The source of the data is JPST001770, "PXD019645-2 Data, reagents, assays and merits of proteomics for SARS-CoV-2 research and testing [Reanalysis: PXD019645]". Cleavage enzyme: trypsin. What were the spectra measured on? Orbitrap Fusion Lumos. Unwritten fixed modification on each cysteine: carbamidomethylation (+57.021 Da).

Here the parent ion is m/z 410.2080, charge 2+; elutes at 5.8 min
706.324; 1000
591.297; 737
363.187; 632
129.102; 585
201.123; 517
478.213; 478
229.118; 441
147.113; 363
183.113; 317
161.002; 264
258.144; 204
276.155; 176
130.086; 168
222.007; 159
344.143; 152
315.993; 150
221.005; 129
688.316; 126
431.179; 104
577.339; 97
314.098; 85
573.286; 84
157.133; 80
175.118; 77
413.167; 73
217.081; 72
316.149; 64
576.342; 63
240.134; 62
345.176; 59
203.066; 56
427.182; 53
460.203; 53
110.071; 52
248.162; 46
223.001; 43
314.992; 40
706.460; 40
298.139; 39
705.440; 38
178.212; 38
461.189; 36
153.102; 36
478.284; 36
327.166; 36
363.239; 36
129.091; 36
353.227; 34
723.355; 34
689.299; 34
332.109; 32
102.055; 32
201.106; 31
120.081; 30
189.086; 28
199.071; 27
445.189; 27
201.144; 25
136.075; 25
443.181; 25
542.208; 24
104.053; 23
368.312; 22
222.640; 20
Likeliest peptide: LDLDSEK (firm)
Mods: none
Elemental formula: C34H58N8O15
Calculated monoisotopic mass: 818.4022 Da
Fragment matches: 102.055 -> immonium E, 129.102 -> y1-H2O, 130.086 -> y1-NH3, 147.113 -> y1, 189.086 -> int SE-CO, 199.071 -> int SE-H2O, 201.123 -> a2, 203.066 -> int DS, 217.081 -> int SE, 229.118 -> b2, 258.144 -> y2-H2O, 276.155 -> y2, 298.139 -> int LDS-H2O, 314.098 -> int DSE-H2O, 316.149 -> int LDS, 332.109 -> int DSE, 344.143 -> int DLD, 345.176 -> y3-H2O, 363.187 -> y3, 431.179 -> int DLDS, 445.189 -> int LDSE, 460.203 -> y4-H2O, 461.189 -> y4-NH3, 478.213 -> y4, 573.286 -> y5-H2O, 591.297 -> y5, 688.316 -> y6-H2O, 689.299 -> y6-NH3, 706.324 -> y6